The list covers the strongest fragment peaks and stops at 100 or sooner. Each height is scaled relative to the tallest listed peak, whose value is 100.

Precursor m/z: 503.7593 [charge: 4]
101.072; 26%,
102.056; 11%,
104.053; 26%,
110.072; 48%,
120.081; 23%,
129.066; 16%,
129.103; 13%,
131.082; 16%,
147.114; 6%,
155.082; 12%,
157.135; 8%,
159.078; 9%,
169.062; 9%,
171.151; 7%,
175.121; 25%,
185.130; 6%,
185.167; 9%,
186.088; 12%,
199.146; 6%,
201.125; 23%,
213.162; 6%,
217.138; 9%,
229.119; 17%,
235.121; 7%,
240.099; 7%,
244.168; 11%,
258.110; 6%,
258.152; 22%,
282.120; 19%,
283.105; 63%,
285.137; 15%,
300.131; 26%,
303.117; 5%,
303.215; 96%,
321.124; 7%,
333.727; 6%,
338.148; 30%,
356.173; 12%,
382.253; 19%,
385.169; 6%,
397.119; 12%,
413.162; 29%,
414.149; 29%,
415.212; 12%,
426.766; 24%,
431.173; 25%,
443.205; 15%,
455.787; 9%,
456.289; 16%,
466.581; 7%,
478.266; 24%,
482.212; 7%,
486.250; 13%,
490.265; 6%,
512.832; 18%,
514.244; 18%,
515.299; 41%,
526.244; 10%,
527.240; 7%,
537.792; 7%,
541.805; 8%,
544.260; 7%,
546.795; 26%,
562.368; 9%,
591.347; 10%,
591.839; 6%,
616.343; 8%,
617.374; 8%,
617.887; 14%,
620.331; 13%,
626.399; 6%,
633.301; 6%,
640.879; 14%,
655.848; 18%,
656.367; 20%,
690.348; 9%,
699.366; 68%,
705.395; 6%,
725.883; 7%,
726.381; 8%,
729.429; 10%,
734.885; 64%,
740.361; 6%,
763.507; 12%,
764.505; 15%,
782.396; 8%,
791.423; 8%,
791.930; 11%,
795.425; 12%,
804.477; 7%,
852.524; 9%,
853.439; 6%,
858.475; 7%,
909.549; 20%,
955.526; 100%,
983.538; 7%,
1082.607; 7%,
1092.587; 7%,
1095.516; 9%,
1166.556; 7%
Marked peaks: 955.526 = y8, 303.215 = y2, 699.366 = y12^2, 734.885 = y13^2, 283.105 = b3-NH3, 110.072 = imm(H), 515.299 = y4, 413.162 = b4-H2O, 414.149 = b4-NH3, 101.072 = a1, 546.795 = y9^2, 104.053 = imm(M), 300.131 = b3, 431.173 = b4, 175.121 = y1, 478.266 = y8^2, 120.081 = imm(F), 258.152 = y4^2, 282.120 = b3-H2O, 655.848 = y11^2, 131.082 = int AS-CO, 443.205 = int SAFH, 285.137 = int FH, 620.331 = y10^2, 186.088 = b2, 356.173 = int AFH, 102.056 = imm(E), 791.930 = y14^2 13C, 729.429 = y6, 526.244 = b5-H2O, 159.078 = int AS, 169.062 = b2-NH3, 791.423 = y14^2, 157.135 = int LA-CO, 616.343 = y5, 726.381 = y13-NH3^2, 466.581 = y12^3, 725.883 = y13-H2O^2, 235.121 = int HP, 858.475 = y7, 1092.587 = y9, 544.260 = b5, 537.792 = y9-H2O^2, 740.361 = b14-H2O^2, 633.301 = b12-H2O^2, 490.265 = y13^3, 185.130 = int LA
Suggested sequence: QGNMLASAFHPELTPDKR
Reliability: firm
Competing matches: n/a
Modifications: none
Bonds covered: 15 of 17
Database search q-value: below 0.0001
Precursor neutral mass: 2011.008 Da
Order not fixed by the main ion series: Q1-G2, P15-D16

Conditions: In terms of species, the sample is from Acididesulfobacillus acetoxydans. Sample details: strain: DSM 29876; material: cells; medium: anoxic basal medium with glycerol and yeast extract; time: mid-exponential phase; treatment: nitrate as electron acceptor (20 mM nitrate). The enzyme used for digestion was trypsin. Data were collected with HCD fragmentation on Orbitrap Exploris 480.